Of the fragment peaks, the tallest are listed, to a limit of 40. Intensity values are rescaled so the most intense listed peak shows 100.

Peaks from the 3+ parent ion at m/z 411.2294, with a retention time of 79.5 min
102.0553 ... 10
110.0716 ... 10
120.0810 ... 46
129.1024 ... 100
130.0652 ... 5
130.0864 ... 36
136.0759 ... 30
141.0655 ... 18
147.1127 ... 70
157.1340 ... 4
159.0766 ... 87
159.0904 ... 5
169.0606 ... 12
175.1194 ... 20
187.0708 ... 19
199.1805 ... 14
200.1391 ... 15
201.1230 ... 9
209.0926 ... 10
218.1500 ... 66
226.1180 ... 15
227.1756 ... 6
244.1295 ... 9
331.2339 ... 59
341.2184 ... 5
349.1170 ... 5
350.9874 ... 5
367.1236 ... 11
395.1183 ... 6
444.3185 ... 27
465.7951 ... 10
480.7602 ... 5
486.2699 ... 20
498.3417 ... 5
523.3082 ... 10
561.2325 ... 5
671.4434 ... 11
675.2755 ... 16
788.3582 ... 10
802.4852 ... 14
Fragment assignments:
| m/z | ion |
|---|---|
| 147.11 | y1 +K |
| 218.15 | y2 +A |
| 331.23 | y3 +L |
| 444.32 | y4 +I |
| 671.44 | y6 +NL |
| 802.49 | y7 +M |
| 465.80 | y8^2 +K |
| 523.31 | y9^2 +D |
| 187.07 | b2 +DA |
| 561.23 | b5 +DKM |
| 675.28 | b6 +N |
| 788.36 | b7 +L |
| 129.10 | y1-18 |
| 130.09 | y1-17 |
| 200.14 | y2-18 |
| 201.12 | y2-17 |
| 169.06 | b2-18 |
| 159.08 | a2 |
| 199.18 | internal LI-28 |
| 227.18 | internal LI |
| 244.13 | internal DK |
| 341.22 | internal NLI |
Ranking: {"DADKMNLILAK": "firm, 99%"}
Modifications: none | Matched intensity: 72% | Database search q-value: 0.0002 | Observed mass: 1230.666 Da | Order not shown by the fragments: D1-A2

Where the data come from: Protease for the digest: trypsin. The instrument was Q Exactive HF, and the fragmentation method was HCD.